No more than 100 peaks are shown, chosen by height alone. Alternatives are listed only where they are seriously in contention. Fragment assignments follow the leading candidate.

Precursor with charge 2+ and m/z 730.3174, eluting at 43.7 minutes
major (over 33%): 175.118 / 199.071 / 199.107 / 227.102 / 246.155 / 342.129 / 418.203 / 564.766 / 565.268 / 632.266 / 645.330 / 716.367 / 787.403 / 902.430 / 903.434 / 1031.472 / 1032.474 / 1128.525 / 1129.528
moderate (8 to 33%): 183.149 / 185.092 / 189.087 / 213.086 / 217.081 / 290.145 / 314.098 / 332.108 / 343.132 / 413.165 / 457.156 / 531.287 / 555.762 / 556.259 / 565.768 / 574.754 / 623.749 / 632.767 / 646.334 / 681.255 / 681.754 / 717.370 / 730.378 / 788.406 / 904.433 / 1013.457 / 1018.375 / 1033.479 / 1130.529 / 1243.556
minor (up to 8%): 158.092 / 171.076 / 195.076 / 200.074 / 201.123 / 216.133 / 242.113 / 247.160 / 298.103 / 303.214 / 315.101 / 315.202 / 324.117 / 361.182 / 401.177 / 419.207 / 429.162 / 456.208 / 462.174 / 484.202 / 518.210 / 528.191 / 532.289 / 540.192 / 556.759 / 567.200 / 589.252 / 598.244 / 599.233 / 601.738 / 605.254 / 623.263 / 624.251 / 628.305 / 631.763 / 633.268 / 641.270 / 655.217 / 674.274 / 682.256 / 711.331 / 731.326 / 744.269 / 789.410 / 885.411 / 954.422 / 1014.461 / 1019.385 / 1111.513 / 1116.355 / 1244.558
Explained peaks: 158.092 [y1-NH3] | 175.118 [y1] | 185.092 [int DP-CO] | 189.087 [a2] | 199.071 [b2-H2O] | 199.107 [int PE-CO] | 200.074 [b2-H2O 13C] | 213.086 [int DP] | 217.081 [b2] | 227.102 [int PE] | 290.145 [y2] | 314.098 [b3-H2O] | 315.101 [b3-H2O 13C] | 324.117 [int DPE-H2O] | 332.108 [b3] | 342.129 [int DPE] | 343.132 [int DPE 13C] | 401.177 [y3-NH3] | 413.165 [int PEDA] | 418.203 [y3] | 419.207 [y3 13C] | 429.162 [b4] | 457.156 [int DPED] | 484.202 [int PEDAA] | 531.287 [y4] | 532.289 [y4 13C] | 540.192 [b5-H2O] | 555.762 [y10-H2O(2+)] | 556.259 [y10-NH3(2+)] | 556.759 [y10-NH3(2+) 13C] | 564.766 [y10(2+)] | 565.268 [y10(2+) 13C] | 565.768 [y10(2+) 13C2] | 598.244 [int PEDAAN] | 628.305 [y5-NH3] | 645.330 [y5] | 646.334 [y5 13C] | 655.217 [b6-H2O] | 716.367 [y6] | 717.370 [y6 13C] | 744.269 [b7] | 787.403 [y7] | 788.406 [y7 13C] | 789.410 [y7 13C2] | 885.411 [y8-NH3] | 902.430 [y8] | 903.434 [y8 13C] | 904.433 [y8 13C2] | 1013.457 [y9-H2O] | 1014.461 [y9-H2O 13C] | 1031.472 [y9] | 1032.474 [y9 13C] | 1033.479 [y9 13C2] | 1128.525 [y10] | 1129.528 [y10 13C] | 1130.529 [y10 13C2] | 1243.556 [y11] | 1244.558 [y11 13C]
Putative peptide: DTDPEDAANIQDR
Match probability: 0.99
Mods: none
Chemical formula: C57H90N18O27
Error: -1.4 ppm
Intensity explained: 80%
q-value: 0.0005
Protein: Amyloid-beta precursor-like protein (Q06BR2)
Protein positions: 371-383
Neutral mass: 1458.620 Da
Residues the ladder does not order: D1-T2

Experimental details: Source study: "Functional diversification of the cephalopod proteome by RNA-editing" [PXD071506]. The study covers Homo sapiens and Doryteuthis pealeii. The study examines how extensive ADAR-mediated RNA editing (protein recoding) in the squid Doryteuthis pealeii reshapes the proteome, covering protein abundance, stability, subcellular localization, post-translational modifications and enzyme activity. It uses multi-protease abundance proteomics, phosphoproteomics and solvent-shift assays, with follow-up functional work on edited variants of the E3 ligase MARCHF5. The proteins had been digested by trypsin. Spectra from Orbitrap Exploris 480, fragmentation method HCD.